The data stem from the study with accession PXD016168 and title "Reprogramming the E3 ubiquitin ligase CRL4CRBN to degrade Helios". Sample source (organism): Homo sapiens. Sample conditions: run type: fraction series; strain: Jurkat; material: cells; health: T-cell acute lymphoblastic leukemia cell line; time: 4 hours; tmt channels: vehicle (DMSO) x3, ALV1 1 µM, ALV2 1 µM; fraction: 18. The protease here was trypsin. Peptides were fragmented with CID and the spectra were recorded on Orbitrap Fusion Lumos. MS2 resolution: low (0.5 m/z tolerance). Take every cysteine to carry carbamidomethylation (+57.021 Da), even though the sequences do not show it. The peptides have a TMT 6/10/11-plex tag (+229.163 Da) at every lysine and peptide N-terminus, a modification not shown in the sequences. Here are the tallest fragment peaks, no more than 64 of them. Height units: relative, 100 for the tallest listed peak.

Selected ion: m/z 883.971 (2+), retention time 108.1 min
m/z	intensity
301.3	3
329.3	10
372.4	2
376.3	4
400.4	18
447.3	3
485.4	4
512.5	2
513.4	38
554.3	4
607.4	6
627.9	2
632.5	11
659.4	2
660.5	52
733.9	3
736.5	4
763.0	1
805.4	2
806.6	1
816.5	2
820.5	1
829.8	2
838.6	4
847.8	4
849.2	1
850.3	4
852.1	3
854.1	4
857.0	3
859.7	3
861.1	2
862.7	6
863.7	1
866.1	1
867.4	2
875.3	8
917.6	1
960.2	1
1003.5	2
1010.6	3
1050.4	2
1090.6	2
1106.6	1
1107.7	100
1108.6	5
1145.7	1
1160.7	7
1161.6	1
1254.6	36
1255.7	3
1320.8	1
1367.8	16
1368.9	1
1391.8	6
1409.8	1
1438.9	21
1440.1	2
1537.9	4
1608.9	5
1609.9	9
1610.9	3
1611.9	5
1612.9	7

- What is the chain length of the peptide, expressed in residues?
  The peptide is 11 residues long.

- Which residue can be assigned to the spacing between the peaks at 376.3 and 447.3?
  That is a gap of 71.0, so it matches alanine (A) (residue mass 71.0).

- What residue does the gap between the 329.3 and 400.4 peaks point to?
  The spacing comes out at 71.1. That corresponds to alanine (A), residue mass 71.0.

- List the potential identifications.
  VALFPCNECAK - 99%

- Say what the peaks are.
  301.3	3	a1
329.3	10	b1
372.4	2	a2
376.3	4	y1
400.4	18	b2
447.3	3	y2
485.4	4	a3
512.5	2	n/a
513.4	38	b3
554.3	4	y7²⁺
607.4	6	y3
627.9	2	y8²⁺
632.5	11	a4
659.4	2	n/a
660.5	52	b4
733.9	3	n/a
736.5	4	y4
763.0	1	n/a
805.4	2	n/a
806.6	1	n/a
816.5	2	n/a
820.5	1	n/a
829.8	2	n/a
838.6	4	n/a
847.8	4	n/a
849.2	1	n/a
850.3	4	n/a
852.1	3	n/a
854.1	4	n/a
857.0	3	n/a
859.7	3	n/a
861.1	2	n/a
862.7	6	n/a
863.7	1	n/a
866.1	1	n/a
867.4	2	n/a
875.3	8	precursor-H2O²⁺
917.6	1	b6
960.2	1	n/a
1003.5	2	n/a
1010.6	3	y6
1050.4	2	n/a
1090.6	2	y7-NH3
1106.6	1	n/a
1107.7	100	y7
1108.6	5	y7 iso1
1145.7	1	n/a
1160.7	7	b8
1161.6	1	b8 iso1
1254.6	36	y8
1255.7	3	y8 iso1
1320.8	1	n/a
1367.8	16	y9
1368.9	1	y9 iso1
1391.8	6	b10
1409.8	1	n/a
1438.9	21	y10
1440.1	2	n/a
1537.9	4	n/a
1608.9	5	n/a
1609.9	9	n/a
1610.9	3	n/a
1611.9	5	n/a
1612.9	7	n/a